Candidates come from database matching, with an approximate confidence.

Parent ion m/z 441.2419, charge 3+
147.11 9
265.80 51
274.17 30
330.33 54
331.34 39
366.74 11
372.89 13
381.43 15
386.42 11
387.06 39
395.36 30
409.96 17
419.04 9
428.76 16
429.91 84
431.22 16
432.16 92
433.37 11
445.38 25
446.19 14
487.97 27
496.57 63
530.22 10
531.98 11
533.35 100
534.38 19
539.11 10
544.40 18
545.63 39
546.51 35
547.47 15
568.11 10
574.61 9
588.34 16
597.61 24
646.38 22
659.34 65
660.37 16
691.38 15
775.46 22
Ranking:
* KRFDEISDLAK: 99%
Calculated mass: 1320.7038 Da
Precursor error: +0.1 ppm
Cleavages seen: 7 of 10
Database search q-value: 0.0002
Residues whose order the peaks leave open: R2-F3, S7-D8, L9-A10
Peak labels: 147.11 (y1), 274.17 (b4(2+)), 386.42 (b6-H2O(2+)), 395.36 (b6(2+)), 429.91 (b7-H2O(2+)), 432.16 (b3), 496.57 (b8(2+)), 533.35 (y5), 534.38 (y5 13C), 588.34 (b10(2+) or y10-H2O(2+)), 597.61 (y10(2+)), 646.38 (y6), 775.46 (y7)

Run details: Species in the dataset: Bathymodiolus thermophilus and Bathymodiolus azoricus. Sample conditions: material: gill tissue. The sample was digested using trypsin. The fragment scans are low resolution (about ±0.5 m/z).